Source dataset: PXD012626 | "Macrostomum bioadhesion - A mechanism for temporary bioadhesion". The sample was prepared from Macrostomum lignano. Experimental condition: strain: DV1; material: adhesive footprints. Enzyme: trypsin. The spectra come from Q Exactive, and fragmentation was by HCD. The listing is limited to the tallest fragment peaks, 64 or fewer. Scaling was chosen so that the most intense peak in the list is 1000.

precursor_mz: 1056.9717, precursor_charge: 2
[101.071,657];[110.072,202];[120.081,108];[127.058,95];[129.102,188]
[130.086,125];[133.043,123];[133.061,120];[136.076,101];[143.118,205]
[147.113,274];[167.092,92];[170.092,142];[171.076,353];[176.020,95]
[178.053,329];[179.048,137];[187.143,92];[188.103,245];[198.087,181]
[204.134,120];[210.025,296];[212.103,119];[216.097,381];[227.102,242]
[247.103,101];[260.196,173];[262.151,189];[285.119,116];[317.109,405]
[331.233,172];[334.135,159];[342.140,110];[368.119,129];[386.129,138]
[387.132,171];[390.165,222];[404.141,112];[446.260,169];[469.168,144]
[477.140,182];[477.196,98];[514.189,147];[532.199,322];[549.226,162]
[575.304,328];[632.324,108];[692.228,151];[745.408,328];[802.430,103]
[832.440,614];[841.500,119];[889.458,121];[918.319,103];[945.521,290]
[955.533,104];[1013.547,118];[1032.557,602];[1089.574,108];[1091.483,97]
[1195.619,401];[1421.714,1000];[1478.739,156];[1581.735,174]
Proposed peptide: (+57.02)-ASSGGDC(+57.02)PEYSLSGIEDALK (tentative, 60%)
Observed mass: 2111.929 Da
Peak assignments:
mz,ion
101.071,a1+
129.102,y1-H2O+
130.086,y1-NH3+
133.043,immonium C(cam)
136.076,immonium Y
147.113,y1+
188.103,a2+
198.087,b2-H2O+
216.097,b2+
227.102,int PE
260.196,y2+
285.119,b3-H2O+
317.109,int SGGD
331.233,y3+
342.140,b4-H2O+
387.132,int C(+57.02)PE
390.165,int PEY
446.260,y4+
477.196,int PEYS
514.189,b6-H2O+
532.199,b6+
575.304,y5+
692.228,b7+
745.408,y7+
832.440,y8+
918.319,b9+
945.521,y9+
1032.557,y10+
1195.619,y11+
1421.714,y13+
1581.735,y14+